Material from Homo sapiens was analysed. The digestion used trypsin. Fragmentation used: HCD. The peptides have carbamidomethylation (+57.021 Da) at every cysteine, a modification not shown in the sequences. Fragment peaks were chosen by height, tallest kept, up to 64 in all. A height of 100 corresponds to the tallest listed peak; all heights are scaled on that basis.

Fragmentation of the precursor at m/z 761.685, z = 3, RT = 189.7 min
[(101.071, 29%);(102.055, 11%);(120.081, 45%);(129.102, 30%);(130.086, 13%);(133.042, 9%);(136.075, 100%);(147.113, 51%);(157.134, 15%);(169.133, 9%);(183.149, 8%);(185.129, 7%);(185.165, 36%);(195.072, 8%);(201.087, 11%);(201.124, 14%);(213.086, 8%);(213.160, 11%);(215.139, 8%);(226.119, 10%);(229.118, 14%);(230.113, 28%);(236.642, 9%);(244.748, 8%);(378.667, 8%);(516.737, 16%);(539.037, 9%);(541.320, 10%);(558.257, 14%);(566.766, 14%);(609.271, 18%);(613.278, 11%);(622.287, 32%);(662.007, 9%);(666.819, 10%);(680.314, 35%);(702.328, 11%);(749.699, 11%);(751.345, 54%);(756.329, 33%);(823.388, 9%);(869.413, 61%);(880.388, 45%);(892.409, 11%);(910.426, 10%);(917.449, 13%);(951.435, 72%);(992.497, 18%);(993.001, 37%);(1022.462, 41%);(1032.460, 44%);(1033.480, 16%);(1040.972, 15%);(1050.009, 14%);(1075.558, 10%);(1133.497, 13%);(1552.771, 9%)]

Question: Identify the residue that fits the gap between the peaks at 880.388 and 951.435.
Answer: For a gap of 71.047, the match is alanine (A), with residue mass 71.037.

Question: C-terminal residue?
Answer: Lysine, symbol K.

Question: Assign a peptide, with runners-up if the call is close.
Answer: DPQRSGDLYTQAAEAAMEAMK
Confidence: high

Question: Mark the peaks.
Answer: 101.071: Imm-Q, 102.055: Imm-E, 129.102: y1-H2O, 130.086: y1-NH3, 136.075: Imm-Y, 147.113: y1, 201.087: int. AE, 201.124: int. DL-CO, 213.086: b2, 226.119: int. PQ, 229.118: int. DL, 230.113: int. TQ, 378.667: b7++, 516.737: b9++, 558.257: b10-H2O++, 566.766: y11-H2O++, 609.271: y5, 622.287: b11-H2O++, 666.819: b12++, 680.314: y6, 702.328: b13++, 751.345: y7, 756.329: b7, 869.413: b8, 880.388: y8, 951.435: y9, 1022.462: y10, 1032.460: b9, 1133.497: y11-NH3

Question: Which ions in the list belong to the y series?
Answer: y1, y5, y6, y7, y8, y9 and y10.

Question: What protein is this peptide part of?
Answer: Eukaryotic elongation factor 2 kinase (EEF2K, O00418), residues 685 to 705.